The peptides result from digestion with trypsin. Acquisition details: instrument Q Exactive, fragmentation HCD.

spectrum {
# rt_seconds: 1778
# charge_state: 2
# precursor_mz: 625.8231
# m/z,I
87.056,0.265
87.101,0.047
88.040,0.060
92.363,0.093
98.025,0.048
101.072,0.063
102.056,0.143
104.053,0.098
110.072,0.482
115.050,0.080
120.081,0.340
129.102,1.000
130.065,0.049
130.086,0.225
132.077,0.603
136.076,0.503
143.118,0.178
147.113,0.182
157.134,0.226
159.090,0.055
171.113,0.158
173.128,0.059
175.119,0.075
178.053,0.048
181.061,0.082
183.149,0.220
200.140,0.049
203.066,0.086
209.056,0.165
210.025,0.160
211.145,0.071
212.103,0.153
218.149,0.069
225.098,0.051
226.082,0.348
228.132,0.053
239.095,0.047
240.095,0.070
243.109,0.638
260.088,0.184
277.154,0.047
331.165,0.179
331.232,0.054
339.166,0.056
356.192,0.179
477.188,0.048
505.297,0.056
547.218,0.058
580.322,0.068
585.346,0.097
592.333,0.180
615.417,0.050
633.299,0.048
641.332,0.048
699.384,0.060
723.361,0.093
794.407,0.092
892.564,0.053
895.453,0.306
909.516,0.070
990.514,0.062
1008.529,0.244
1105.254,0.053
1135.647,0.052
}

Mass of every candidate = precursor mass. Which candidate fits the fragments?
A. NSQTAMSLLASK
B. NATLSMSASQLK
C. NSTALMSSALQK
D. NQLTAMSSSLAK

D
b and y ions matched in the spectrum: 1 for A, 1 for B, 1 for C and 11 for D.

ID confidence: confident
What each peak is:
mz,ion
87.056,a1
101.072,Q immonium
104.053,M immonium
129.102,y1-H2O
130.086,y1-NH3
147.113,y1
200.140,y2-H2O
218.149,y2
225.098,b2-H2O
226.082,b2-NH3
243.109,b2
331.232,y3
339.166,b3-NH3
356.192,b3
505.297,y5
592.333,y6
723.361,y7
794.407,y8
895.453,y9
990.514,y10-H2O
1008.529,y10